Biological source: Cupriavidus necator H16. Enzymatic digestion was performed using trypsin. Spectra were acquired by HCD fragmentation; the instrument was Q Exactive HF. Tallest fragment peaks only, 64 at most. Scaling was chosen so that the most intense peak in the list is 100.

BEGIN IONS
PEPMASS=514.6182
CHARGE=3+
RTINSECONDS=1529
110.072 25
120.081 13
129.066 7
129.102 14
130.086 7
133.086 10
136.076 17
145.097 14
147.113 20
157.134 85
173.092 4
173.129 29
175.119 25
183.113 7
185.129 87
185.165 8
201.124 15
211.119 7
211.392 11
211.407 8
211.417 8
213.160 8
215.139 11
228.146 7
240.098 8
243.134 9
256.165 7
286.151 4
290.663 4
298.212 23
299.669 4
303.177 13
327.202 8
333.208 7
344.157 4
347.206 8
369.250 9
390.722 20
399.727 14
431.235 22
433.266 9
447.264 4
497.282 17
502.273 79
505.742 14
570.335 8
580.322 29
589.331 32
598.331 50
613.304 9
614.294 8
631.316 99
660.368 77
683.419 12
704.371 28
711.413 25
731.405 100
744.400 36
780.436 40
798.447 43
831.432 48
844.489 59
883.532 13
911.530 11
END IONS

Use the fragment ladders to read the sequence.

The uncharged mass of the precursor at m/z 514.6182 (3+) is 1540.833 Da.

y ions in order from the C-terminus, measured from water plus a proton (19.018):
y1 175.119: +156.101 = R
y2 303.177: +128.058 = Q
y3 431.235: +128.058 = Q
y4 502.273: +71.038 = A
y5 631.316: +129.043 = E
y6 744.400: +113.084 = L/I
y7 831.432: +87.032 = S
What is left from the last y ion to MH+: 710.41 = residues not identified by this step

b series | from N-terminus | start H+ (1.007):
b2 228.146: +227.139 = tentatively A + R, or L/I + N, or Q + V, order unknown
b 497.282: +269.136 = residues not identified by this step
b 598.331: +101.049 = T
b 711.413: +113.082 = L/I
b 798.447: +87.034 = S
b 911.530: +113.083 = L/I

Putting the steps together: (227.139 Da)(269.136 Da)TLSLEAQQR. This is not a full sequence. L = Leu or Ile.

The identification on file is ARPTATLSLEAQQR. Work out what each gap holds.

227.139 Da is AR, whose residues add up to 227.138.
269.136 Da is PTA, whose residues add up to 269.138.
Peptide mass: 1540.832 Da (calculated).

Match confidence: 99%
Peak annotations: 145.097 [internal TA-CO], 173.092 [internal TA], 173.129 [internal LS-CO], 175.119 [y1], 183.113 [internal LS-H2O], 201.124 [internal LS], 211.119 [b2-NH3], 215.139 [internal TL], 228.146 [b2], 243.134 [internal LE], 286.151 [y2-NH3], 290.663 [b6-H2O 2+], 299.669 [b6 2+], 303.177 [y2], 347.206 [b7-H2O 2+], 390.722 [b8-H2O 2+], 399.727 [b8 2+], 431.235 [y3], 447.264 [b9-H2O 2+], 497.282 [b5], 502.273 [y4], 570.335 [a6], 580.322 [b6-H2O], 598.331 [b6], 613.304 [y5-H2O], 614.294 [y5-NH3], 631.316 [y5], 683.419 [a7], 711.413 [b7], 744.400 [y6], 780.436 [b8-H2O], 798.447 [b8], 831.432 [y7], 883.532 [a9], 911.530 [b9]